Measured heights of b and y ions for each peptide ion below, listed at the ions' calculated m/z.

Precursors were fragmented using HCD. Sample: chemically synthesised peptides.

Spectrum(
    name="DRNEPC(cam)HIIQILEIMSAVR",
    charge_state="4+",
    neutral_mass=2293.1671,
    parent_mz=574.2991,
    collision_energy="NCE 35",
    peak_list=[(632.2986, 100, "b10++"), (432.2565, 55, "y4"), (563.2970, 50, "y5"), (688.8406, 46, "b11++"), (568.2693, 29, "b9++"), (511.7273, 25, "b8++"), (809.9039, 24, "b13++"), (676.3810, 20, "y6"), (805.4236, 20, "y7"), (455.1852, 19, "b7++"), (745.3826, 11, "b12++"), (345.2245, 10, "y3"), (175.1190, 9, "y1"), (282.1521, 5, "y5++"), (274.1874, 4, "y2"), (421.8681, 4, "b10+++"), (338.6942, 3, "y6++"), (515.2208, 3, "b4"), (866.4460, 2, "b14++"), (909.3632, 2, "b7"), (918.5077, 2, "y8"), (1022.4473, 2, "b8"), (1135.5312, 2, "b9"), (216.6319, 1, "y4++"), (772.3043, 1, "b6")]
)

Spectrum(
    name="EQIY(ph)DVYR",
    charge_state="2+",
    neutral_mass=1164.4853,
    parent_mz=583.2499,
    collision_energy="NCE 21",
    peak_list=[(454.6993, 100, "y6++"), (795.3073, 81, "y5"), (908.3914, 53, "y6"), (338.1823, 27, "y2"), (552.2776, 25, "y4"), (258.1085, 18, "b2"), (175.1190, 11, "y1"), (437.2507, 9, "y3"), (518.7286, 4, "y7++"), (371.1925, 3, "b3")]
)

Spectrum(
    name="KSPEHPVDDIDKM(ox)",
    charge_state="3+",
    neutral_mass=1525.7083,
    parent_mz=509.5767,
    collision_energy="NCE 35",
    peak_list=[(166.0532, 100, "y1"), (474.7208, 57, "y8++"), (294.1482, 40, "y2"), (656.2979, 40, "y11++"), (579.2885, 37, "b5"), (699.8139, 31, "y12++"), (752.3131, 23, "y6"), (948.4343, 23, "y8"), (216.1343, 20, "b2"), (409.1751, 20, "y3"), (543.2502, 20, "y9++"), (290.1479, 11, "b5++"), (522.2592, 11, "y4"), (388.2085, 9, "b7++"), (503.2354, 9, "b9++"), (637.2861, 9, "y5"), (157.0972, 6, "b3++"), (338.6743, 6, "b6++"), (442.2296, 6, "b4"), (617.2910, 6, "b11++"), (851.3815, 6, "y7"), (445.7220, 3, "b8++")]
)

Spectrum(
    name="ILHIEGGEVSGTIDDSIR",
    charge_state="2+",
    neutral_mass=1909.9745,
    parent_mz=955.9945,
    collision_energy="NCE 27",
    peak_list=[(842.9105, 100, "y16++"), (364.2343, 47, "b3"), (1434.6707, 44, "y14"), (1305.6281, 37, "y13"), (963.4742, 24, "y9"), (477.3184, 23, "b4"), (1547.7548, 21, "y15"), (606.3610, 20, "b5"), (948.5149, 14, "b9"), (849.4465, 13, "b8"), (1062.5426, 12, "y10"), (899.4525, 11, "y17++"), (375.2350, 10, "y3"), (876.4421, 10, "y8"), (490.2620, 9, "y4"), (1248.6067, 9, "y12"), (812.3967, 6, "b16++"), (1035.5470, 6, "b10"), (175.1190, 5, "y1"), (663.3824, 5, "b6"), (605.2889, 4, "y5"), (720.4039, 4, "b7"), (1191.5852, 4, "y11"), (1193.6161, 2, "b12"), (1421.7271, 2, "b14"), (1536.7540, 2, "b15"), (819.4207, 1, "y7")]
)

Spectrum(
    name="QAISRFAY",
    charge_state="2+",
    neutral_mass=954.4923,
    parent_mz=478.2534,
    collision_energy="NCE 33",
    peak_list=[(756.4039, 100, "y6"), (643.3198, 68, "y5"), (200.1030, 28, "b2"), (182.0812, 22, "y1"), (387.7165, 8, "b7++"), (827.4410, 8, "y7"), (556.2878, 7, "y4"), (378.7056, 5, "y6++"), (774.4257, 5, "b7"), (253.1183, 4, "y2"), (703.3886, 3, "b6"), (313.1870, 1, "b3"), (400.1867, 1, "y3")]
)

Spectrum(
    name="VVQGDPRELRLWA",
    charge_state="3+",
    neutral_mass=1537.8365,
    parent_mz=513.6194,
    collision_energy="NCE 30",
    peak_list=[(520.8036, 100, "y8++"), (670.8571, 38, "y11++"), (720.3913, 10, "y12++"), (199.1441, 6, "b2"), (606.8278, 4, "y10++"), (327.2027, 2, "b3"), (499.2511, 2, "b5")]
)

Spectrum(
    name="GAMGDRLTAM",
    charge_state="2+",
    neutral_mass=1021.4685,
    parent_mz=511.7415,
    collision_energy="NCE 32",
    peak_list=[(763.3767, 100, "y7"), (150.0583, 48, "y1"), (894.4172, 39, "y8"), (221.0954, 21, "y2"), (802.3876, 21, "b8"), (873.4247, 18, "b9"), (706.3552, 13, "y6"), (129.0659, 11, "b2"), (588.2559, 8, "b6"), (701.3399, 8, "b7"), (591.3283, 7, "y5"), (447.7122, 4, "y8++"), (260.1064, 2, "b3"), (322.1431, 2, "y3"), (317.1278, 1, "b4")]
)

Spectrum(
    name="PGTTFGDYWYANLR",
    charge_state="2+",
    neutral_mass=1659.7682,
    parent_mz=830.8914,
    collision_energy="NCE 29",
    peak_list=[(1157.5375, 100, "y9"), (1304.6058, 62, "y10"), (822.4257, 61, "y6"), (985.4890, 57, "y7"), (256.1292, 38, "b3"), (636.3464, 38, "y5"), (155.0815, 33, "b2"), (1405.6536, 31, "y11"), (473.2831, 25, "y4"), (676.2937, 24, "b7"), (1100.5160, 24, "y8"), (357.1768, 20, "b4"), (1563.7227, 17, "y13"), (175.1190, 14, "y1"), (402.2459, 12, "y3"), (504.2453, 11, "b5"), (1506.7012, 10, "y12"), (288.2030, 6, "y2"), (652.8066, 4, "y10++"), (839.3570, 4, "b8"), (1025.4363, 4, "b9"), (561.2667, 3, "b6"), (703.3304, 2, "y11++"), (1188.4996, 2, "b10"), (753.8542, 1, "y12++"), (782.3650, 1, "y13++"), (1259.5367, 1, "b11")]
)